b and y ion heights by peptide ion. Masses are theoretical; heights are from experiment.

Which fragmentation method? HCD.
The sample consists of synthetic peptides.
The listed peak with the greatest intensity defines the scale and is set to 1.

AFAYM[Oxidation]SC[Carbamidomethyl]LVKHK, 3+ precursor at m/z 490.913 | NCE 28
147.113 | 0.07 (y1); 219.113 | 0.27 (b2);
284.172 | 0.08 (y2); 290.150 | 0.04 (b3);
412.267 | 0.04 (y3); 436.245 | 0.02 (y7^2+);
509.762 | 0.12 (y8^2+); 511.335 | 0.02 (y4);
591.294 | 0.48 (y9^2+); 624.419 | 0.02 (y5);
626.812 | 1.00 (y10^2+); 700.347 | 0.11 (y11^2+);
784.450 | 0.02 (y6); 871.482 | 0.07 (y7);
1018.517 | 0.02 (y8)

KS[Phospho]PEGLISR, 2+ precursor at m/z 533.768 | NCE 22
175.119 | 0.06 (y1); 262.151 | 0.08 (y2);
296.101 | 0.49 (b2); 375.235 | 0.05 (y3);
386.222 | 0.07 (y7^2+); 522.196 | 0.09 (b4);
545.341 | 0.19 (y5); 692.302 | 0.03 (b6);
771.436 | 1.00 (y7); 805.386 | 0.05 (b7);
938.434 | 0.18 (y8)

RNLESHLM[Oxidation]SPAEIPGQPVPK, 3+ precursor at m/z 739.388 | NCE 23
244.166 | 0.46 (y2); 369.188 | 0.08 (b6^2+);
425.730 | 0.15 (b7^2+); 440.287 | 0.13 (y4);
499.248 | 0.41 (b8^2+); 513.278 | 0.13 (b4);
542.764 | 0.51 (b9^2+); 566.822 | 0.15 (y11^2+);
591.290 | 0.03 (b10^2+); 610.338 | 0.08 (y12^2+);
626.809 | 0.18 (b11^2+); 683.855 | 0.03 (y13^2+);
691.330 | 0.56 (b12^2+); 722.420 | 0.82 (y7);
737.369 | 0.21 (b6); 747.872 | 1.00 (b13^2+);
835.504 | 0.10 (y8); 850.453 | 0.03 (b7);
852.443 | 0.13 (y16^2+); 888.939 | 0.28 (b16^2+);
964.546 | 0.10 (y9); 973.506 | 0.03 (y18^2+);
986.999 | 0.44 (b18^2+); 997.488 | 0.05 (b8);
1084.520 | 0.08 (b9); 1132.636 | 0.23 (y11);
1219.668 | 0.15 (y12); 1494.737 | 0.05 (b13)

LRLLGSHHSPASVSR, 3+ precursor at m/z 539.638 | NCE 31
175.119 | 0.05 (y1); 270.192 | 0.02 (b2);
308.674 | 0.06 (y6^2+); 352.190 | 0.02 (y7^2+);
389.240 | 0.04 (b7^2+); 420.720 | 0.24 (y8^2+);
448.251 | 0.03 (y4); 457.770 | 0.28 (b8^2+);
489.249 | 0.01 (y9^2+); 501.286 | 0.59 (b9^2+);
519.289 | 0.05 (y5); 553.382 | 0.01 (b5);
561.276 | 0.02 (y11^2+); 585.331 | 0.01 (b11^2+);
616.341 | 1.00 (y6); 617.818 | 0.02 (y12^2+);
628.847 | 0.01 (b12^2+); 640.414 | 0.08 (b6);
674.360 | 0.05 (y13^2+); 678.381 | 0.01 (b13^2+);
703.373 | 0.60 (y7); 777.473 | 0.71 (b7);
840.432 | 0.07 (y8); 914.532 | 0.02 (b8)

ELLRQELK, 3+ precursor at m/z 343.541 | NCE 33
147.113 | 0.15 (y1); 243.134 | 0.28 (b2);
260.197 | 0.01 (y2); 337.203 | 0.08 (y5^2+);
356.218 | 0.01 (b3); 393.745 | 0.12 (y6^2+);
640.378 | 0.02 (b5); 673.399 | 1.00 (y5);
769.420 | 0.04 (b6); 786.483 | 0.07 (y6)

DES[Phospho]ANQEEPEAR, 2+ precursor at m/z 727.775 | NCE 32
175.119 | 0.09 (y1); 245.077 | 0.10 (b2);
246.156 | 0.20 (y2); 375.199 | 0.04 (y3);
412.075 | 0.05 (b3); 429.701 | 0.02 (y7^2+);
472.251 | 1.00 (y4); 597.155 | 0.02 (b5);
601.294 | 0.42 (y5); 725.214 | 0.02 (b6);
730.337 | 0.43 (y6); 858.395 | 0.40 (y7);
972.438 | 0.42 (y8); 1043.475 | 0.10 (y9);
1210.474 | 0.02 (y10)

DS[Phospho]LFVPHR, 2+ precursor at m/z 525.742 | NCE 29
175.119 | 0.10 (y1); 283.033 | 0.02 (b2);
312.178 | 0.03 (y2); 328.187 | 0.01 (y5^2+);
396.117 | 0.04 (b3); 409.231 | 1.00 (y3);
508.299 | 0.36 (y4); 543.185 | 0.04 (b4);
655.367 | 0.55 (y5); 768.452 | 0.03 (y6)

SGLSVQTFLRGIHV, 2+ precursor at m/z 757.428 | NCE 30
255.145 | 1.00 (y2); 345.177 | 0.65 (b4);
425.251 | 0.09 (y4); 444.245 | 0.17 (b5);
535.809 | 0.13 (y9^2+); 581.352 | 0.17 (y5);
585.343 | 0.30 (y10^2+); 685.401 | 0.09 (y12^2+);
694.436 | 0.13 (y6); 698.888 | 0.48 (b13^2+);
713.912 | 0.09 (y13^2+); 841.504 | 0.26 (y7);
942.552 | 0.70 (y8); 1070.611 | 1.00 (y9);
1089.605 | 0.09 (b10); 1169.679 | 0.43 (y10);
1259.711 | 0.70 (b12)

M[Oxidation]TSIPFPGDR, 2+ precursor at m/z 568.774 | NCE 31
175.119 | 0.07 (y1); 249.090 | 0.36 (b2);
336.122 | 0.06 (b3); 344.674 | 0.06 (y6^2+);
444.220 | 0.14 (y4); 449.206 | 0.01 (b4);
591.289 | 0.03 (y5); 688.341 | 1.00 (y6);
801.425 | 0.08 (y7); 888.457 | 0.17 (y8);
989.505 | 0.02 (y9)

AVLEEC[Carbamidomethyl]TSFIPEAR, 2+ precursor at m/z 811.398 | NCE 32
171.113 | 0.24 (b2); 175.119 | 0.07 (y1);
246.156 | 0.23 (y2); 284.197 | 0.14 (b3);
375.199 | 0.02 (y3); 413.239 | 0.07 (b4);
472.251 | 1.00 (y4); 542.282 | 0.04 (b5);
585.336 | 0.18 (y5); 605.282 | 0.02 (y10^2+);
702.313 | 0.02 (b6); 732.404 | 0.17 (y6);
819.436 | 0.27 (y7); 920.484 | 0.26 (y8);
1080.514 | 0.35 (y9); 1209.557 | 0.31 (y10);
1338.599 | 0.22 (y11); 1451.683 | 0.08 (y12)

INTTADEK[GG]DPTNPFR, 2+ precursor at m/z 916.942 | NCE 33
175.119 | 0.08 (y1); 228.134 | 0.19 (b2);
329.182 | 0.05 (b3); 419.240 | 0.33 (y3);
533.283 | 0.08 (y4); 731.383 | 1.00 (y6);
846.410 | 0.22 (y7); 1088.548 | 0.19 (y8);
1102.501 | 0.04 (b9); 1217.591 | 0.15 (y9);
1332.618 | 0.25 (y10); 1403.655 | 0.16 (y11);
1504.703 | 0.07 (y12); 1605.750 | 0.05 (y13)

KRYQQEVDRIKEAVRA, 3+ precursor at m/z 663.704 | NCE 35
246.156 | 0.07 (y2); 285.203 | 0.14 (b2);
337.203 | 0.04 (y6^2+); 345.224 | 0.14 (y3);
416.262 | 0.36 (y4); 417.217 | 0.07 (b6^2+);
471.796 | 1.00 (y8^2+); 524.265 | 0.07 (b8^2+);
545.304 | 0.25 (y5); 576.325 | 0.07 (b4);
578.844 | 0.43 (y10^2+); 602.315 | 0.29 (b9^2+);
643.365 | 0.07 (y11^2+); 673.399 | 0.32 (y6);
704.384 | 0.04 (b5); 707.394 | 0.11 (y12^2+);
722.905 | 0.14 (b11^2+); 771.423 | 0.18 (y13^2+);
786.483 | 0.29 (y7); 787.426 | 0.25 (b12^2+);
822.944 | 0.21 (b13^2+); 833.426 | 0.25 (b6);
852.955 | 0.57 (y14^2+); 872.479 | 0.11 (b14^2+);
1047.522 | 0.32 (b8)

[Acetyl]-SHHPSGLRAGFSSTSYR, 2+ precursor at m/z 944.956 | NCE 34
175.119 | 0.43 (y1); 267.109 | 1.00 (b2);
338.182 | 0.05 (y2); 404.168 | 0.61 (b3);
425.214 | 0.04 (y3); 501.220 | 0.02 (b4);
526.262 | 0.02 (y4); 588.253 | 0.02 (b5);
613.294 | 0.04 (y5); 651.333 | 0.01 (y12^2+);
682.329 | 0.01 (b13^2+); 700.326 | 0.03 (y6);
743.376 | 0.33 (y14^2+); 758.358 | 0.02 (b7);
811.905 | 0.18 (y15^2+); 857.900 | 0.03 (b16^2+);
880.435 | 0.07 (y16^2+); 904.416 | 0.18 (y8);
914.459 | 0.07 (b8); 975.453 | 0.11 (y9);
1131.554 | 0.01 (y10); 1189.586 | 0.01 (b11);
1485.745 | 0.05 (y14); 1714.793 | 0.02 (b16)

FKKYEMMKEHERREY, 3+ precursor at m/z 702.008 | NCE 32
276.171 | 0.20 (b2); 312.167 | 0.05 (y4^2+);
404.266 | 0.03 (b3); 445.217 | 0.06 (y6^2+);
567.329 | 0.03 (b4); 573.786 | 0.01 (y8^2+);
623.326 | 0.06 (y4); 639.306 | 0.03 (y9^2+);
704.827 | 0.13 (y10^2+); 769.348 | 0.30 (y11^2+);
850.880 | 0.77 (y12^2+); 889.427 | 0.02 (y6);
914.927 | 1.00 (y13^2+); 978.975 | 0.03 (y14^2+)